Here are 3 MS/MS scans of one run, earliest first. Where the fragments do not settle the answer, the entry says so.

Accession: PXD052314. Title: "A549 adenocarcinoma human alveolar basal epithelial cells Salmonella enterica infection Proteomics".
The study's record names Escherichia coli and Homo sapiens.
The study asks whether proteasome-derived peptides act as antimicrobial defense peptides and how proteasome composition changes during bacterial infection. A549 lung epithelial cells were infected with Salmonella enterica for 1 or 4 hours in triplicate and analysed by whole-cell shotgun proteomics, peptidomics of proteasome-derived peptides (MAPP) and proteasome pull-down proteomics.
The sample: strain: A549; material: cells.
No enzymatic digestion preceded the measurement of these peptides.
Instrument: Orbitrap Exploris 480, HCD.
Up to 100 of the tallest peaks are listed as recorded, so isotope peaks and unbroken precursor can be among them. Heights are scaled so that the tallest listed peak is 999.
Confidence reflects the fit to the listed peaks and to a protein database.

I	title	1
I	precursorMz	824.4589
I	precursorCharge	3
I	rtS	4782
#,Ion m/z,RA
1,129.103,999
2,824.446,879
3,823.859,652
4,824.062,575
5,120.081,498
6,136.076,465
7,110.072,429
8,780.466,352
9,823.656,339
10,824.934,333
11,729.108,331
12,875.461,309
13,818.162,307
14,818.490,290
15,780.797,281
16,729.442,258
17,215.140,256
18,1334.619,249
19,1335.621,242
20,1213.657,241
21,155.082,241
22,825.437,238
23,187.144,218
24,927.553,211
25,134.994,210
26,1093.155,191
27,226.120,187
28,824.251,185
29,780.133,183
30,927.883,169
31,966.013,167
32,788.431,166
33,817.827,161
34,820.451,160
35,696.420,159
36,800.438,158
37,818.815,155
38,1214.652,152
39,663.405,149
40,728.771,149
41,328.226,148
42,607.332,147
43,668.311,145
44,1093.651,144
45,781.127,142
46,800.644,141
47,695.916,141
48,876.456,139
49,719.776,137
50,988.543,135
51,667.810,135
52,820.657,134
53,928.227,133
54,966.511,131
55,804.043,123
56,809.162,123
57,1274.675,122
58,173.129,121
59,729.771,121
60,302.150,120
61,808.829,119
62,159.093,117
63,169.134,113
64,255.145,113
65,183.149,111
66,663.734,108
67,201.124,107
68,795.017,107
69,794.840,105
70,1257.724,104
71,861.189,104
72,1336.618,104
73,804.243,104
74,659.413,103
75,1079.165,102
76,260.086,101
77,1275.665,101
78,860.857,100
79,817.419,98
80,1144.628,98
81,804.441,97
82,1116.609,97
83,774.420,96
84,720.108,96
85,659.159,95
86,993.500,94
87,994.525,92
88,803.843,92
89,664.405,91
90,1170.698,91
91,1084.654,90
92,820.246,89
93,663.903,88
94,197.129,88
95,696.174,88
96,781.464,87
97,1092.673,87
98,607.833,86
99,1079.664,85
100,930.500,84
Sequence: no reliable match

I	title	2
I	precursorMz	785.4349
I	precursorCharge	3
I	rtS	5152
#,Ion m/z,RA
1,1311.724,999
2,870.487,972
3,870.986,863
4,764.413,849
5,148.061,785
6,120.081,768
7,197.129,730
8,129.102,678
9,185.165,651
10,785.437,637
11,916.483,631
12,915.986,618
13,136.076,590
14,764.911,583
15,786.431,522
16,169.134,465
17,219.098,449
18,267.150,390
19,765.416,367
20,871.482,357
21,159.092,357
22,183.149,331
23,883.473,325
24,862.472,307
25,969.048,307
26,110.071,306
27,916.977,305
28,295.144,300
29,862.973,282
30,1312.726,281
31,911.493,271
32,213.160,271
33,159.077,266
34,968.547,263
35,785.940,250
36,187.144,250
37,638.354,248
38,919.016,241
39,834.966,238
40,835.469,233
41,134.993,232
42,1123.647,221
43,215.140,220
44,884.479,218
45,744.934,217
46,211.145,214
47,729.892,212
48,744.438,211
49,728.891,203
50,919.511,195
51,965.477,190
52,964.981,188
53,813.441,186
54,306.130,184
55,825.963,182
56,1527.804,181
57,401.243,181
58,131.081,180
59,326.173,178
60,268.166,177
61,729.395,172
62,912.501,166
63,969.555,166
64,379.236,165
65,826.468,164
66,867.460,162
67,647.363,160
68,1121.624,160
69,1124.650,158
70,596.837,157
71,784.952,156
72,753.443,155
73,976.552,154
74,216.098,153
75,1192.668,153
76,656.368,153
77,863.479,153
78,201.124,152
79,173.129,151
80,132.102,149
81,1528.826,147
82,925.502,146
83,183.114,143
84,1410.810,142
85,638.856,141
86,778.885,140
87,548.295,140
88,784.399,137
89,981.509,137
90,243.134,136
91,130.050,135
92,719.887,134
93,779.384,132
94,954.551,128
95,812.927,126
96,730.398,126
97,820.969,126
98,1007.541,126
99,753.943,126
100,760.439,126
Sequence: LVPYPRIHFPLATYAPVISAE (confidence 99%)
Labelled peaks:
ion	m/z
b15^2	870.487
b15^2 13C	870.986
y1	148.061
imm(F)	120.081
a2	185.165
parent^3	785.437
imm(Y)	136.076
y2	219.098
b15^2 13C2	871.482
b17^2 13C	969.048
imm(H)	110.071
b2	213.160
b17^2	968.547
b16^2	919.016
b14^2	834.966
b14^2 13C	835.469
b9	1123.647
b13-NH3^2	744.934
b13-H2O^2	744.438
b16^2 13C	919.511
y3	306.130
b14-H2O^2	825.963
internal-APV	268.166
b17^2 13C2	969.555
b14-H2O^2 13C	826.468
b9 13C	1124.650
b13^2	753.443
y1-H2O	130.050
b13^2 13C	753.943

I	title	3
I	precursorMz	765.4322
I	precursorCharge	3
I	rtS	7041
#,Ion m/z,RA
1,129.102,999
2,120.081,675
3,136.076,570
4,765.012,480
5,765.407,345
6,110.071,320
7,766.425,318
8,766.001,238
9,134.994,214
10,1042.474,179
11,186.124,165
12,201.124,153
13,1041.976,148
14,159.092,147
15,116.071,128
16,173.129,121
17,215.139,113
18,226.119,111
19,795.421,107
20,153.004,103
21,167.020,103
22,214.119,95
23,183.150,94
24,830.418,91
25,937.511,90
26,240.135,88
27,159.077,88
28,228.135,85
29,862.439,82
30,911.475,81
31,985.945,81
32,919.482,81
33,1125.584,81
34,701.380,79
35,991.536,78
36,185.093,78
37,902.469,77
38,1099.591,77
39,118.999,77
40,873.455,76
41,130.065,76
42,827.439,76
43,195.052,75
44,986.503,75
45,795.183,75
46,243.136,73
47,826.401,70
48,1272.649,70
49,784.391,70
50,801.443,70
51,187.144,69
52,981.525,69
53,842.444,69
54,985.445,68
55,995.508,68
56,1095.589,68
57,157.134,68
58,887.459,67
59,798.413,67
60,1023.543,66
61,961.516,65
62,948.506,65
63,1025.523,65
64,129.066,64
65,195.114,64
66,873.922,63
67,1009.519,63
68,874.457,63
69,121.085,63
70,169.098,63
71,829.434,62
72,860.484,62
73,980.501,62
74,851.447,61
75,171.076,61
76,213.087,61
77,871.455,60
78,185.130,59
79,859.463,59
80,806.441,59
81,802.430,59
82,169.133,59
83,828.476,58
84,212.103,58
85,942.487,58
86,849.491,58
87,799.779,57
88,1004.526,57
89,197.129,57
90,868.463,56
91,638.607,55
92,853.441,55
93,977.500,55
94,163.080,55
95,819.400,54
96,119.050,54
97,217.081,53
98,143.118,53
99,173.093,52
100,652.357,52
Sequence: no reliable match